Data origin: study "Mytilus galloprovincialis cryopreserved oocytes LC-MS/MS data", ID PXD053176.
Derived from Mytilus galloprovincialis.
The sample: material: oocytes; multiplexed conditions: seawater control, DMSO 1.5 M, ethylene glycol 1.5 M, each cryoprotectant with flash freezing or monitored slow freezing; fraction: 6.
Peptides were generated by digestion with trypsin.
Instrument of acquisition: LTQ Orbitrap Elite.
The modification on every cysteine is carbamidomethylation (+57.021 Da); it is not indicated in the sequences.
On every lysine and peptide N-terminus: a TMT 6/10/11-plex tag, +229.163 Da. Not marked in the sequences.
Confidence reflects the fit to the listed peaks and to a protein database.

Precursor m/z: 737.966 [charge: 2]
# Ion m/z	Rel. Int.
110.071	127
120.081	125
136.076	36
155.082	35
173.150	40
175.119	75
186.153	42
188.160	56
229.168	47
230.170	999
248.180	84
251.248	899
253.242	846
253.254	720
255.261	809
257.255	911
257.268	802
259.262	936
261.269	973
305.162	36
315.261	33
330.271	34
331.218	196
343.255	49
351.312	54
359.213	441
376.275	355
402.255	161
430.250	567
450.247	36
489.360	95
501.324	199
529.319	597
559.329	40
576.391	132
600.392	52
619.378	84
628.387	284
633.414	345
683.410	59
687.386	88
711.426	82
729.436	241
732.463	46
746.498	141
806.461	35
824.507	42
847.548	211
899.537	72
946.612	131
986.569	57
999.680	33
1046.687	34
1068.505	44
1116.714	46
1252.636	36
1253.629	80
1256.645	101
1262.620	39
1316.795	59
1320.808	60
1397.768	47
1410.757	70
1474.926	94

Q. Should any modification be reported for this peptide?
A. No, none to report.

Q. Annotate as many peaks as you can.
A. whole tag at 230.170; a1 at 331.218; b1 at 359.213; y1 at 376.275; a2 at 402.255; b2 at 430.250; y2 at 489.360; a3 at 501.324; b3 at 529.319; y3 at 576.391; a4 at 600.392; b4 at 628.387; y4 at 633.414; b5-H2O at 711.426; b5 at 729.436; y5 at 746.498; b6-H2O at 824.507; y6 at 847.548; b7 at 899.537; y7 at 946.612; b8 at 986.569; y9 at 1116.714; precursor at 1474.926

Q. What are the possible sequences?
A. EAVVTIGSLK 99%